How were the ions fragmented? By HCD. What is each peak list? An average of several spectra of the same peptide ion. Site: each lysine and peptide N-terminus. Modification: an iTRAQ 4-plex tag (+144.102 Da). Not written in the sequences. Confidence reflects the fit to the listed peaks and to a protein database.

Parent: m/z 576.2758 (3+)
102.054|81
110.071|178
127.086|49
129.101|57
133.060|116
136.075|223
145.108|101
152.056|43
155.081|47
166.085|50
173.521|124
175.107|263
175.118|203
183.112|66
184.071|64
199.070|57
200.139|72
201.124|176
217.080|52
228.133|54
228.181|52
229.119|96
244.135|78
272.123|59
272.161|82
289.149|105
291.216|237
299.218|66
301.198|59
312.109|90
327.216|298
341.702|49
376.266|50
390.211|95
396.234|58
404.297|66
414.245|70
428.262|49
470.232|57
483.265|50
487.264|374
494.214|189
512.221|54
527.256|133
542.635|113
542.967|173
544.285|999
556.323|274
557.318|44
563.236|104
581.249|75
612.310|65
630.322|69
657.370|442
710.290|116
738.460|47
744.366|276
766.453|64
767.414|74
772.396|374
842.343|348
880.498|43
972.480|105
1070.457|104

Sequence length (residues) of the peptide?
It has 14 residues.

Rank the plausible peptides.
S[Phospho]ISSENIDIGPTNR - 95%

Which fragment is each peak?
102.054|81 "imm E"
110.071|178 "none"
127.086|49 "GP-CO internal"
129.101|57 "none"
133.060|116 "none"
136.075|223 "none"
145.108|101 "intact tag"
152.056|43 "none"
155.081|47 "GP internal"
166.085|50 "none"
173.521|124 "none"
175.107|263 "none"
175.118|203 "y1+"
183.112|66 "IS-H2O internal"
184.071|64 "none"
199.070|57 "SE-H2O internal"
200.139|72 "NI-CO internal"
201.124|176 "IS internal"
217.080|52 "SE internal"
228.133|54 "NI internal"
228.181|52 "none"
229.119|96 "ID internal"
244.135|78 "y4++"
272.123|59 "none"
272.161|82 "none"
289.149|105 "none"
291.216|237 "none"
299.218|66 "none"
301.198|59 "none"
312.109|90 "b1+"
327.216|298 "b2-H3PO4+"
341.702|49 "none"
376.266|50 "none"
390.211|95 "y3+"
396.234|58 "none"
404.297|66 "none"
414.245|70 "b3-H3PO4+"
428.262|49 "none"
470.232|57 "y4-NH3+"
483.265|50 "none"
487.264|374 "y4+"
494.214|189 "b3-H2O+"
512.221|54 "b3+"
527.256|133 "y5-NH3+"
542.635|113 "none"
542.967|173 "none"
544.285|999 "y5+"
556.323|274 "none"
557.318|44 "none"
563.236|104 "none"
581.249|75 "b4-H2O+"
612.310|65 "none"
630.322|69 "b5-H3PO4+"
657.370|442 "y6+"
710.290|116 "b5-H2O+"
738.460|47 "none"
744.366|276 "b6-H3PO4+"
766.453|64 "none"
767.414|74 "none"
772.396|374 "y7+"
842.343|348 "b6+"
880.498|43 "none"
972.480|105 "b8-H3PO4+"
1070.457|104 "b8+"

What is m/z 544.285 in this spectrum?
Assignment for m/z 544.285: y5+, i.e. the last 5 residues (GPTNR), charge 1+.

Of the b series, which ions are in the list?
b1, b3, b6 and b8.